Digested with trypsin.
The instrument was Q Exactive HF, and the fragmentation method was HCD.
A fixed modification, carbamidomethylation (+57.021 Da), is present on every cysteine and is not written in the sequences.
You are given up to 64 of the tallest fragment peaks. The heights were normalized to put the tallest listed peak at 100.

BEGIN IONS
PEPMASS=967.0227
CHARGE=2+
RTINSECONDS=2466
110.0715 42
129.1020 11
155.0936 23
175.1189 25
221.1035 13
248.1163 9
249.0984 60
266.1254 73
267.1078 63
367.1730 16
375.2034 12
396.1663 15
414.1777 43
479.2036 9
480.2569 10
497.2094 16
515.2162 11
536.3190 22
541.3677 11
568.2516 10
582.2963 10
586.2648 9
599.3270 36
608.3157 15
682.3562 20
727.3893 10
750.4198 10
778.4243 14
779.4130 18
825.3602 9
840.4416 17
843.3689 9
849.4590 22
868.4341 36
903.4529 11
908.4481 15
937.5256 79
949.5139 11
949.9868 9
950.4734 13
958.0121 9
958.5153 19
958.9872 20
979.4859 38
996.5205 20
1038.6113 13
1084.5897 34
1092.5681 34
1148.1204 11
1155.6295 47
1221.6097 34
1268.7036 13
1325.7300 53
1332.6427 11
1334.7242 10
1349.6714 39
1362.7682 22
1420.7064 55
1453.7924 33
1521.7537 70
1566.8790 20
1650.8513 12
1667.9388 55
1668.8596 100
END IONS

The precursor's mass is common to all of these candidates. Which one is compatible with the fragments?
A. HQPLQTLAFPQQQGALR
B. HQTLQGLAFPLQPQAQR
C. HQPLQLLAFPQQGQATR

HQTLQGLAFPLQPQAQR (B). Matches (b and y ions) = 3 for A, 19 for B and 3 for C.

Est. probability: 0.99
Fragment matches: 110.0715 [H immonium] | 175.1189 [y1] | 248.1163 [b2-H2O] | 249.0984 [b2-NH3] | 266.1254 [b2] | 367.1730 [b3] | 480.2569 [b4] | 582.2963 [y5-NH3] | 599.3270 [y5] | 608.3157 [b5] | 727.3893 [y6] | 778.4243 [b7] | 849.4590 [b8] | 937.5256 [y8] | 958.0121 [precursor-H2O++] | 958.5153 [precursor-NH3++] | 996.5205 [b9] | 1084.5897 [y9] | 1155.6295 [y10] | 1268.7036 [y11] | 1325.7300 [y12] | 1334.7242 [b12] | 1453.7924 [y13] | 1566.8790 [y14] | 1667.9388 [y15]